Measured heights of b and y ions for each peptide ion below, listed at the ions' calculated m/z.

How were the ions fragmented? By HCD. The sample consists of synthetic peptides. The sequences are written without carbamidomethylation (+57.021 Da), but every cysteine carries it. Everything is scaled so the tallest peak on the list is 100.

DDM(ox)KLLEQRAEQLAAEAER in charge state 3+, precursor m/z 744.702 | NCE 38
- 175.119 : 54 <y1>
- 231.061 : 16 <b2>
- 304.162 : 3 <y2>
- 375.199 : 20 <y3>
- 378.097 : 15 <b3>
- 504.241 : 8 <y4>
- 506.192 : 2 <b4>
- 573.285 : 2 <b9 2+>
- 575.278 : 14 <y5>
- 619.276 : 4 <b5>
- 622.323 : 7 <y11 2+>
- 646.315 : 25 <y6>
- 686.352 : 51 <y12 2+>
- 737.354 : 2 <b12 2+>
- 750.874 : 45 <y13 2+>
- 759.400 : 11 <y7>
- 807.416 : 100 <y14 2+>
- 863.958 : 97 <y15 2+>
- 887.458 : 16 <y8>
- 928.005 : 30 <y16 2+>
- 1016.501 : 7 <y9>
- 1087.538 : 9 <y10>

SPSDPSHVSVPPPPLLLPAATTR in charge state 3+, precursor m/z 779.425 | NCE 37
- 175.119 : 11 <y1>
- 185.092 : 11 <b2>
- 308.674 : 8 <y6 2+>
- 387.151 : 9 <b4>
- 404.185 : 6 <b8 2+>
- 447.701 : 6 <b9 2+>
- 484.204 : 4 <b5>
- 497.235 : 7 <b10 2+>
- 519.289 : 5 <y5>
- 526.827 : 4 <y10 2+>
- 545.762 : 9 <b11 2+>
- 575.353 : 63 <y11 2+>
- 594.288 : 6 <b12 2+>
- 616.341 : 100 <y6>
- 623.880 : 21 <y12 2+>
- 642.815 : 5 <b13 2+>
- 672.406 : 15 <y13 2+>
- 708.295 : 6 <b7>
- 729.425 : 26 <y7>
- 807.363 : 14 <b8>
- 842.509 : 24 <y8>
- 894.395 : 14 <b9>
- 955.594 : 11 <y9>
- 993.464 : 30 <b10>
- 1052.646 : 75 <y10>
- 1090.516 : 5 <b11>
- 1149.699 : 63 <y11>
- 1246.752 : 18 <y12>
- 1343.805 : 5 <y13>

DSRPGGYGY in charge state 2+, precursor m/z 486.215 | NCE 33
- 182.081 : 100 <y1>
- 203.066 : 2 <b2>
- 239.103 : 66 <y2>
- 359.167 : 35 <b3>
- 367.167 : 2 <b7 2+>
- 395.678 : 6 <b8 2+>
- 402.166 : 2 <y3>
- 513.242 : 4 <b5>
- 570.263 : 39 <b6>
- 613.262 : 11 <y6>
- 733.326 : 57 <b7>
- 769.363 : 9 <y7>
- 790.348 : 81 <b8>
- 856.395 : 1 <y8>

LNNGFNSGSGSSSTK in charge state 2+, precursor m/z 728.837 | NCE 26
- 147.113 : 7 <y1>
- 228.134 : 53 <b2>
- 248.160 : 10 <y2>
- 335.193 : 11 <y3>
- 342.177 : 16 <b3>
- 399.199 : 13 <b4>
- 422.225 : 13 <y4>
- 456.207 : 1 <y10 2+>
- 509.257 : 7 <y5>
- 546.267 : 9 <b5>
- 558.252 : 1 <y12 2+>
- 566.278 : 23 <y6>
- 615.273 : 36 <y13 2+>
- 653.310 : 17 <y7>
- 660.310 : 7 <b6>
- 672.295 : 23 <y14 2+>
- 710.332 : 61 <y8>
- 747.342 : 4 <b7>
- 797.364 : 67 <y9>
- 911.406 : 100 <y10>
- 1058.475 : 30 <y11>
- 1115.496 : 50 <y12>
- 1229.539 : 49 <y13>
- 1343.582 : 3 <y14>

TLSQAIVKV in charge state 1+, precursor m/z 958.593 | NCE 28
- 215.139 : 8 <b2>
- 246.181 : 15 <y2>
- 345.250 : 16 <y3>
- 430.230 : 11 <b4>
- 458.334 : 22 <y4>
- 501.267 : 100 <b5>
- 529.371 : 20 <y5>
- 614.351 : 82 <b6>
- 713.419 : 44 <b7>

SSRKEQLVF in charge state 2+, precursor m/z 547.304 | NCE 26
- 166.086 : 4 <y1>
- 265.155 : 8 <y2>
- 331.172 : 1 <b3>
- 358.688 : 2 <b6 2+>
- 415.230 : 23 <b7 2+>
- 459.267 : 1 <b4>
- 464.764 : 100 <b8 2+>
- 588.310 : 3 <b5>
- 716.369 : 6 <b6>
- 829.453 : 9 <b7>
- 928.521 : 3 <b8>

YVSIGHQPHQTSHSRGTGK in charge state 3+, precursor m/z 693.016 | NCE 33
- 263.139 : 28 <b2>
- 350.171 : 16 <b3>
- 574.286 : 5 <b10 2+>
- 598.300 : 5 <y11 2+>
- 605.337 : 4 <y6>
- 646.826 : 25 <y12 2+>
- 710.856 : 3 <y13 2+>
- 742.395 : 4 <y7>
- 779.385 : 10 <y14 2+>
- 785.394 : 4 <b7>
- 807.896 : 56 <y15 2+>
- 829.427 : 12 <y8>
- 864.438 : 19 <y16 2+>
- 907.954 : 100 <y17 2+>
- 930.475 : 23 <y9>
- 957.488 : 10 <y18 2+>
- 1058.534 : 9 <y10>
- 1292.645 : 33 <y12>

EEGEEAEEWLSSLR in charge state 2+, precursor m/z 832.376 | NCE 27
- 175.119 : 12 <y1>
- 259.092 : 30 <b2>
- 288.203 : 10 <y2>
- 316.114 : 36 <b3>
- 375.235 : 33 <y3>
- 445.157 : 16 <b4>
- 462.267 : 99 <y4>
- 574.199 : 11 <b5>
- 575.351 : 68 <y5>
- 610.301 : 2 <y10 2+>
- 645.236 : 17 <b6>
- 703.333 : 4 <y12 2+>
- 761.430 : 83 <y6>
- 767.855 : 3 <y13 2+>
- 774.279 : 10 <b7>
- 890.473 : 87 <y7>
- 903.321 : 10 <b8>
- 1019.516 : 98 <y8>
- 1089.401 : 8 <b9>
- 1090.553 : 100 <y9>
- 1202.485 : 8 <b10>
- 1219.595 : 60 <y10>
- 1289.517 : 2 <b11>
- 1348.638 : 6 <y11>
- 1405.659 : 32 <y12>

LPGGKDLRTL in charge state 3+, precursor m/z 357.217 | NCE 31
- 132.102 : 7 <y1>
- 211.144 : 2 <b2>
- 233.150 : 6 <y2>
- 373.232 : 12 <y6 2+>
- 389.251 : 31 <y3>
- 401.743 : 13 <y7 2+>
- 430.253 : 47 <y8 2+>
- 469.775 : 2 <b9 2+>
- 478.780 : 38 <y9 2+>
- 502.335 : 100 <y4>
- 617.362 : 72 <y5>
- 745.457 : 8 <y6>
- 802.478 : 21 <y7>
- 859.500 : 79 <y8>

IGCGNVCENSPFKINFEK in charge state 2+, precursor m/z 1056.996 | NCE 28
- 147.113 : 20 <y1>
- 276.155 : 30 <y2>
- 331.143 : 20 <b3>
- 388.165 : 9 <b4>
- 423.224 : 46 <y3>
- 502.208 : 20 <b5>
- 537.267 : 100 <y4>
- 601.276 : 35 <b6>
- 650.351 : 51 <y5>
- 756.861 : 11 <y12 2+>
- 761.307 : 11 <b7>
- 778.446 : 21 <y6>
- 806.395 : 8 <y13 2+>
- 863.417 : 14 <y14 2+>
- 890.349 : 8 <b8>
- 891.928 : 26 <y15 2+>
- 919.422 : 9 <b16 2+>
- 971.943 : 40 <y16 2+>
- 983.943 : 9 <b17 2+>
- 1000.454 : 54 <y17 2+>
- 1004.392 : 13 <b9>
- 1022.567 : 72 <y8>
- 1091.424 : 15 <b10>
- 1109.599 : 51 <y9>
- 1223.642 : 36 <y10>
- 1335.546 : 9 <b12>
- 1352.684 : 34 <y11>
- 1463.641 : 18 <b13>
- 1512.715 : 87 <y12>
- 1576.725 : 25 <b14>
- 1611.784 : 26 <y13>
- 1690.768 : 9 <b15>
- 1837.836 : 9 <b16>